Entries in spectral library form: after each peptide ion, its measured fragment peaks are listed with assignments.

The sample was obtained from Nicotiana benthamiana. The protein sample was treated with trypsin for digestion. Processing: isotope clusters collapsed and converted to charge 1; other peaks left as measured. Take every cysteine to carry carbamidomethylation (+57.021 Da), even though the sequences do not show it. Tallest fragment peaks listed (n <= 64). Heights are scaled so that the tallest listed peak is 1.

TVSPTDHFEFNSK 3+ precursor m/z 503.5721
[101.071,0.02]
[120.081,0.89] <F immonium>
[129.102,0.10] <y1-H2O>
[130.086,0.04] <y1-NH3>
[136.076,0.02]
[143.118,0.04]
[147.113,0.12] <y1>
[157.097,0.06]
[159.076,0.01]
[171.113,0.03]
[173.128,0.23] <a2>
[191.118,0.66]
[201.087,0.01]
[201.123,0.07] <b2>
[218.150,0.08]
[219.113,0.77]
[229.118,0.03]
[234.145,0.02] <y2>
[245.128,0.01]
[246.181,0.08]
[273.160,0.03]
[281.051,0.02]
[282.052,0.02]
[299.061,0.02]
[318.181,0.05]
[331.234,0.04]
[359.155,0.08]
[361.218,0.01]
[375.203,0.01]
[402.271,0.05]
[416.036,0.02]
[430.192,0.02]
[432.257,0.01]
[440.213,0.02]
[444.245,0.02]
[454.229,0.02]
[458.224,0.03]
[472.241,0.04]
[494.774,0.01]
[495.257,0.01] <y4>
[529.262,0.02]
[531.314,0.04]
[543.272,0.02]
[553.298,0.03]
[571.307,0.04]
[579.324,0.05]
[632.360,0.12]
[642.343,0.03]
[671.372,0.06]
[689.382,0.94]
[694.350,0.02]
[762.392,0.18]
[770.440,0.19]
[771.364,0.02] <y6>
[788.450,1.00]
[859.487,0.30]
[861.465,0.02]
[908.425,0.02] <y7>
[945.477,0.02]
[1023.455,0.01] <y8>
[1124.501,0.03] <y9>
[1221.552,0.08] <y10>
[1290.567,0.02] <y11-H2O>
[1308.583,0.18] <y11>
Estimated probability: 99%

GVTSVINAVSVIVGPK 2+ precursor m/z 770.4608
[110.071,0.13]
[112.112,0.06]
[120.081,0.12]
[129.102,0.14] <a2>
[136.076,0.07]
[147.113,0.09] <y1>
[157.097,0.06] <b2>
[175.119,0.05]
[185.165,0.05]
[187.144,0.04]
[199.180,0.08]
[212.103,0.04]
[225.098,0.04]
[225.196,0.14]
[227.175,0.04]
[244.166,0.04] <y2>
[253.191,0.07]
[258.144,0.10] <b3>
[260.197,0.06]
[270.144,0.06]
[301.187,0.11] <y3>
[309.155,0.07]
[325.186,0.04]
[327.166,0.16] <b4-H2O>
[345.176,0.04] <b4>
[354.140,0.06]
[398.239,0.05] <int VINA>
[400.255,0.04] <y4>
[409.210,0.05]
[416.250,0.04] <a5>
[426.235,0.22] <b5-H2O>
[437.215,0.05]
[444.245,0.10] <b5>
[491.297,0.05]
[504.320,0.04]
[539.318,0.04] <b6-H2O>
[550.300,0.04]
[699.439,0.20] <y7>
[702.393,0.05]
[761.918,0.06]
[798.507,0.24] <y8>
[846.478,0.08]
[849.461,0.06]
[869.546,0.21] <y9>
[961.501,0.36]
[963.504,0.05]
[983.588,0.57] <y10>
[991.540,0.18]
[1020.522,0.11]
[1074.589,0.20]
[1096.670,0.87] <y11>
[1104.625,0.06]
[1117.543,0.04]
[1134.564,0.07]
[1195.745,0.09] <y12>
[1200.579,0.05]
[1217.598,0.19]
[1235.613,0.14]
[1241.683,0.07]
[1282.771,0.09] <y13>
[1302.693,0.04]
[1356.710,0.04]
[1540.830,1.00]
[1675.776,0.06]
Estimated probability: 99%

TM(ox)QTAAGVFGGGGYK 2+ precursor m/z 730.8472
[101.071,0.43] <Q immonium>
[110.071,0.16]
[120.081,0.17] <F immonium>
[129.102,0.32] <y1-H2O>
[136.076,0.32] <Y immonium>
[147.113,0.21] <y1>
[150.055,0.15]
[151.063,0.13]
[157.097,0.17] <int GV>
[171.113,0.11]
[175.119,0.38]
[185.092,0.13] <b2-CH4SO>
[187.144,0.15]
[201.124,0.10]
[211.181,0.12]
[213.160,0.14]
[214.053,0.47]
[218.150,0.10]
[228.135,0.11] <int AGV>
[240.134,0.11]
[243.134,0.11]
[249.090,0.73] <b2>
[299.140,0.14]
[342.203,0.20]
[348.167,0.91]
[377.150,0.18] <b3>
[388.257,0.10]
[389.261,0.10]
[399.225,0.22]
[400.227,0.34]
[444.256,0.12]
[460.188,0.10] <b4-H2O>
[478.198,0.13] <b4>
[502.343,0.10]
[513.311,0.14]
[538.261,0.30] <y6>
[560.248,0.25]
[598.296,0.15] <y13-NH3^2+>
[614.261,0.10]
[645.334,0.42]
[673.333,0.28]
[676.835,0.10]
[685.331,0.68] <y7>
[690.336,0.10]
[712.429,0.13]
[722.351,0.20]
[745.403,0.11]
[784.405,0.14] <y8>
[841.419,0.94] <y9>
[904.435,0.14]
[905.430,0.22]
[906.436,0.30]
[912.457,1.00] <y10>
[983.496,0.81] <y11>
[1004.505,0.32]
[1084.541,0.79] <y12>
[1114.546,0.21]
[1178.541,0.15]
[1195.579,0.37] <y13-NH3>
[1212.599,0.73] <y13>
[1221.550,0.20]
[1287.637,0.13]
[1396.690,0.22]
[1441.677,0.15]
Estimated probability: 99%

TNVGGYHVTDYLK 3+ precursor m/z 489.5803
[102.055,0.06]
[110.071,0.17] <H immonium>
[114.091,0.23]
[120.081,0.15]
[128.107,0.07]
[129.066,0.08]
[129.102,0.28] <y1-H2O>
[130.086,0.17] <y1-NH3>
[133.086,0.44]
[136.076,0.28] <Y immonium>
[143.118,0.06]
[147.113,0.38] <y1>
[159.113,0.10]
[173.128,0.09]
[175.119,0.19]
[177.112,0.14]
[185.165,0.73]
[201.123,0.11]
[213.160,0.27]
[216.098,0.22] <b2>
[229.118,0.06]
[246.127,0.13]
[247.108,0.06]
[260.197,0.10] <y2>
[261.130,0.12]
[274.121,0.09]
[291.134,0.24]
[319.129,0.09]
[360.194,0.09]
[361.201,0.09]
[375.236,0.14]
[386.239,0.07]
[473.295,0.10]
[474.291,0.17]
[477.242,0.06]
[504.278,0.27]
[547.282,0.17]
[573.359,0.11]
[590.303,0.10]
[617.362,0.22]
[618.364,0.35]
[639.335,0.10] <y5>
[660.367,0.22]
[686.445,0.10]
[700.399,0.17]
[701.401,0.46]
[703.389,0.06]
[704.393,0.15]
[738.402,0.11] <y6>
[764.396,0.23]
[765.398,1.00]
[792.390,0.10]
[863.502,0.09]
[875.463,0.20] <y7>
[878.483,0.29]
[913.553,0.17]
[959.559,0.33]
[1095.547,0.09] <y9>
[1152.567,0.47] <y10>
[1222.569,0.13]
[1251.636,0.22] <y11>
[1266.688,0.11]
[1323.617,0.37]
[1348.651,0.13] <y12-NH3>
Estimated probability: 99%

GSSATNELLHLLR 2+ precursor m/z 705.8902
[101.071,0.20]
[102.055,0.19] <E immonium>
[120.081,0.29]
[129.102,0.10]
[136.076,0.37]
[147.113,0.14]
[175.119,0.21] <y1>
[183.149,0.34]
[211.144,0.28]
[212.103,0.15]
[214.082,0.11] <b3-H2O>
[215.139,0.11]
[243.134,0.09]
[244.093,0.09]
[265.118,0.13]
[288.203,0.09] <y2>
[293.113,0.12]
[326.171,0.30]
[355.125,0.34]
[360.155,0.09]
[373.135,0.25]
[377.182,0.21]
[397.244,0.10]
[401.287,0.11] <y3>
[417.220,0.09]
[425.239,0.20]
[470.333,0.36]
[486.219,0.11]
[538.347,0.28] <y4>
[546.263,0.14]
[579.397,0.21]
[585.360,0.10]
[651.429,0.23] <y5>
[675.305,0.30]
[684.429,0.16]
[764.513,0.15] <y6>
[765.453,0.18]
[803.426,0.09]
[804.347,0.42]
[813.471,0.48]
[874.462,0.29]
[893.555,0.11] <y7>
[894.502,1.00]
[926.555,0.52]
[967.409,0.54]
[987.547,0.22]
[1007.594,0.68] <y8>
[1038.448,0.42]
[1039.642,0.17]
[1078.629,0.26]
[1108.647,0.43] <y9>
[1109.488,0.27]
[1149.663,0.30]
[1179.685,0.11] <y10>
[1201.644,0.17]
[1266.716,0.14] <y11>
[1375.739,0.09]
[1378.670,0.10]
[1393.751,0.26]
[1410.769,0.98] <precursor>
[1693.775,0.64]
[1792.843,0.67]
[1905.929,0.51]
[2002.983,0.20]
Estimated probability: 99%